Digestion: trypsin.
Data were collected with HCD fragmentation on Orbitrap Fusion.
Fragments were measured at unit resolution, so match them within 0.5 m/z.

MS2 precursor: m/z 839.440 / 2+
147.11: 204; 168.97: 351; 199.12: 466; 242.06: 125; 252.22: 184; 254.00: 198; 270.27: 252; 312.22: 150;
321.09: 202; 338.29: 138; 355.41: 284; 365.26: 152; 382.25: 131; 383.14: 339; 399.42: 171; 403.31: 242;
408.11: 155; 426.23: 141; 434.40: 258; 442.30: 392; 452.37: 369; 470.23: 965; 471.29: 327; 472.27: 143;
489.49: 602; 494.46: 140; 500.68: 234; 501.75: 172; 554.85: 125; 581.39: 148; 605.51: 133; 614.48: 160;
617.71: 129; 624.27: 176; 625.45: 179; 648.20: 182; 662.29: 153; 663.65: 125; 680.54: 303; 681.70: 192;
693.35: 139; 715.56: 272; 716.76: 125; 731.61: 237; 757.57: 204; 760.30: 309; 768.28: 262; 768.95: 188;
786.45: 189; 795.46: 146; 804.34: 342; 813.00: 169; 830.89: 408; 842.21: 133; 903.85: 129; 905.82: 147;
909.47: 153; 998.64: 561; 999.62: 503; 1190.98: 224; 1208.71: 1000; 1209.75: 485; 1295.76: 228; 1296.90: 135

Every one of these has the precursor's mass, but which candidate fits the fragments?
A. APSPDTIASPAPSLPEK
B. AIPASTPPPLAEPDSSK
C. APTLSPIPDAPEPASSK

Answer: C

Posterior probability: 0.99
Fragment assignments:
ion	m/z
y1	147.11
y3	321.09
y5	489.49
y7	715.56
y8	786.45
y10	998.64
y12	1208.71
y13	1295.76
y16(2+)	804.34
b2	168.97
b3	270.27
b4	383.14
b5	470.23
b7	680.54
b3-H2O	252.22
b4-H2O	365.26
b5-H2O	452.37
a3	242.06
a4	355.41
a5 or y9-H2O(2+)	442.30
p-H2O(2+)	830.89
b5 isotope	471.29
y12 isotope	1209.75
y13 isotope	1296.90